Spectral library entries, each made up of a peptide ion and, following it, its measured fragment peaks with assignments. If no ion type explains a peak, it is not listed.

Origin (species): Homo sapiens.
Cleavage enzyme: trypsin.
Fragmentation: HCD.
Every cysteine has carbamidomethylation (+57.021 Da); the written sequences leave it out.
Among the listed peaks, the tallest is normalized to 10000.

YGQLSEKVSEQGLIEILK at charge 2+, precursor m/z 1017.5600
[101.072 2324] "imm. Q"
[129.103 8486] "y1-H2O"
[136.076 6382] "imm. Y"
[147.113 5457] "y1"
[201.124 1971] "int(LS)"
[225.124 2031] "int(IE-H2O)"
[243.134 4138] "int(IE)"
[260.197 6867] "y2"
[349.152 9833] "b3"
[356.219 6804] "int(LIE)"
[373.282 6947] "y3"
[462.235 1693] "b4"
[502.326 5663] "y4"
[625.307 1382] "b11++"
[653.820 1842] "b12++"
[678.311 1407] "b6"
[710.362 6382] "b13++"
[757.901 2080] "b14-H2O++"
[785.519 1909] "y7"
[806.411 2252] "b7"
[831.426 4522] "b15++"
[843.486 2057] "y15++"
[905.476 6528] "b8"
[913.580 2278] "y8"
[992.505 1735] "b9"
[1008.557 1728] "parent-H2O++"
[1009.053 8444] "parent-NH3++"
[1121.557 4114] "b10"
[1129.646 8018] "y10"
[1228.715 10000] "y11"
[1356.814 2134] "y12"
[1485.850 1581] "y13"
[1572.893 4089] "y14"
[1661.836 4473] "b15"
Probability correct: 99%